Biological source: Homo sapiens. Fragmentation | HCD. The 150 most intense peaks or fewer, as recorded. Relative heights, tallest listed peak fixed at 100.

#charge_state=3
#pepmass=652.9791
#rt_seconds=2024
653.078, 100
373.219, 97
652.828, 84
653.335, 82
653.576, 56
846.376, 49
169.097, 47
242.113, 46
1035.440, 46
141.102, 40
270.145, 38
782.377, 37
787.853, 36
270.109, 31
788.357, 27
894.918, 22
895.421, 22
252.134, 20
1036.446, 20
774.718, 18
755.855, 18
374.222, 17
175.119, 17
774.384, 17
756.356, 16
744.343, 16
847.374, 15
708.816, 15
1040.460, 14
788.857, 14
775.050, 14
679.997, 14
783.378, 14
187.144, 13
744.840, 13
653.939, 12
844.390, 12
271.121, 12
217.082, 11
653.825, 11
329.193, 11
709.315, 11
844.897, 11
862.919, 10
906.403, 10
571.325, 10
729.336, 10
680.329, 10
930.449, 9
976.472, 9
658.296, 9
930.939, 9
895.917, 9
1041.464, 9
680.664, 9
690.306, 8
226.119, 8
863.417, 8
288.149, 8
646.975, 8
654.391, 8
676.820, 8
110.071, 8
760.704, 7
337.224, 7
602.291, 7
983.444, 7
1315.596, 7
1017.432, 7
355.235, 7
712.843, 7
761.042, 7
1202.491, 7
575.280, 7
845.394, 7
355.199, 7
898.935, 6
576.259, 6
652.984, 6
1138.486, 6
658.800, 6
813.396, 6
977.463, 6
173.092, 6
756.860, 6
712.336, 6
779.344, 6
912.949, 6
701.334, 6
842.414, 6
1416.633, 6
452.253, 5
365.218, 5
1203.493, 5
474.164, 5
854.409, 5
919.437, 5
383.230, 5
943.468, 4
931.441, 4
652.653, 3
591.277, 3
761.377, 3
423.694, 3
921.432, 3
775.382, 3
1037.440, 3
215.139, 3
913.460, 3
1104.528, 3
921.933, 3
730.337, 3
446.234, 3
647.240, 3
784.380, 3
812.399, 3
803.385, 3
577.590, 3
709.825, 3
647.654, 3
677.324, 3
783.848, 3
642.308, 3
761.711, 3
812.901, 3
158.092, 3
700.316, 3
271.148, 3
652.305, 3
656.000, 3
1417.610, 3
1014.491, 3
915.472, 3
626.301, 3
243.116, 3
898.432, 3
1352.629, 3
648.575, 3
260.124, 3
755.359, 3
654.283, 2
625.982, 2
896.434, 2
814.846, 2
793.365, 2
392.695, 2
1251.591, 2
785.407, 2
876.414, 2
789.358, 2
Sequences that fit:
  PATLSATFQGHPM(ox)NDPTR	0.99
Calculated mass: 1955.9160 Da
Organism: Homo sapiens
Precursor neutral mass: 1955.915 Da
Order not fixed by the main ion series: F8-Q9, P12-M13, N14-D15, P16-T17
Ions assigned: 175.119: y1, 373.219: y3, 602.291: y5, 846.376: y7, 423.694: y7^2, 983.444: y8, 1040.460: y9, 1315.596: y11, 658.296: y11^2, 1416.633: y12, 708.816: y12^2, 744.343: y13^2, 787.853: y14^2, 844.390: y15^2, 894.918: y16^2, 930.449: y17^2, 169.097: b2, 270.145: b3, 383.230: b4, 158.092: y1-NH3, 782.377: y7-CH4SO, 919.437: y8-CH4SO, 1251.591: y11-CH4SO, 626.301: y11-CH4SO^2, 1352.629: y12-CH4SO, 676.820: y12-CH4SO^2, 700.316: y12-NH3^2, 712.336: y13-CH4SO^2, 755.855: y14-CH4SO^2, 779.344: y14-NH3^2, 812.399: y15-CH4SO^2, 862.919: y16-CH4SO^2, 921.432: y17-H2O^2, 252.134: b3-H2O, 365.218: b4-H2O, 452.253: b5-H2O, 783.848: b15-H2O^2, 141.102: a2, 355.235: a4, 646.975: parent-H2O^3, 652.984: parent^3, 173.092: int AT, 187.144: int TL-CO, 215.139: int TL, 242.113: int SAT-H2O, 260.124: int SAT, 474.164: int PM(ox)ND, 110.071: imm. H, 243.116: int SAT-H2O 13C, 271.148: b3 13C, 374.222: y3 13C, 658.800: y11^2 13C, 677.324: y12-CH4SO^2 13C, 709.315: y12^2 13C, 712.843: y13-CH4SO^2 13C, 744.840: y13^2 13C, 756.356: y14-CH4SO^2 13C, 756.860: y14-CH4SO^2 13C2, 783.378: y7-CH4SO 13C, 784.380: y7-CH4SO 13C2, 788.357: y14^2 13C, 788.857: y14^2 13C2, 789.358: y14^2 13C3, 812.901: y15-CH4SO^2 13C, 844.897: y15^2 13C, 845.394: y15^2 13C2, 847.374: y7 13C, 863.417: y16-CH4SO^2 13C, 895.421: y16^2 13C, 895.917: y16^2 13C2, 921.933: y17-H2O^2 13C, 1041.464: y9 13C